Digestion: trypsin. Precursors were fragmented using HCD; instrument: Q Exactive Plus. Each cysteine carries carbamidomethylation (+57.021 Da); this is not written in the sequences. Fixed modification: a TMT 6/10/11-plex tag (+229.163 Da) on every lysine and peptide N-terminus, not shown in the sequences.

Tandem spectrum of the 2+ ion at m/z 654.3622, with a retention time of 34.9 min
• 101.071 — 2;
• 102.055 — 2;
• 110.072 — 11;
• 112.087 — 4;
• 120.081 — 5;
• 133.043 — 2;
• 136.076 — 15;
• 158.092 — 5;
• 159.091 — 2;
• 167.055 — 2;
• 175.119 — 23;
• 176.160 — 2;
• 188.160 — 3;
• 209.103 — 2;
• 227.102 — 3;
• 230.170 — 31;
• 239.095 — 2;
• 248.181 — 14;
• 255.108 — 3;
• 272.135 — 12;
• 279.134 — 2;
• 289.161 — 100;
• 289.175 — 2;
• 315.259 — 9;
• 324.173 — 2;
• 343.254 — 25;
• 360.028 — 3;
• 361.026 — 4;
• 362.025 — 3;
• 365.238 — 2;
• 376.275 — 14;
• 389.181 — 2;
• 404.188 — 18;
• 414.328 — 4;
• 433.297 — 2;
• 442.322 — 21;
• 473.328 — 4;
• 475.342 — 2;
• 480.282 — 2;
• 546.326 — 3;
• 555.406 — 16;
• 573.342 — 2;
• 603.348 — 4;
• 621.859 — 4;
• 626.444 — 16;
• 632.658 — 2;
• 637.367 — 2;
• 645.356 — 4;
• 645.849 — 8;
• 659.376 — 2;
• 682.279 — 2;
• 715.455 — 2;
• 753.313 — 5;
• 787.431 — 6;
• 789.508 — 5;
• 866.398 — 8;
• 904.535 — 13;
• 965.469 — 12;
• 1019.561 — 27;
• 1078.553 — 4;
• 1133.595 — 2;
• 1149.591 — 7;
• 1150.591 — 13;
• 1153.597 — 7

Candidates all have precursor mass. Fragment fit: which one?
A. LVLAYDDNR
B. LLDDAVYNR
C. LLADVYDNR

The answer is A. Matched fragment ions of the b and y series: 15 for A, 6 for B and 8 for C.

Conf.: 99%
Annotation:
ion	m/z
imm R-NH3	112.087
imm Y	136.076
y1-NH3	158.092
y1	175.119
tag ion	230.170
y2-NH3	272.135
y2	289.161
a1	315.259
b1	343.254
y3	404.188
a2	414.328
b2	442.322
b3	555.406
b4	626.444
precursor-H2O 2+	645.356
precursor-NH3 2+	645.849
y5	682.279
y6	753.313
b5	789.508
y7	866.398
b6	904.535
y8	965.469
b7	1019.561
b8	1133.595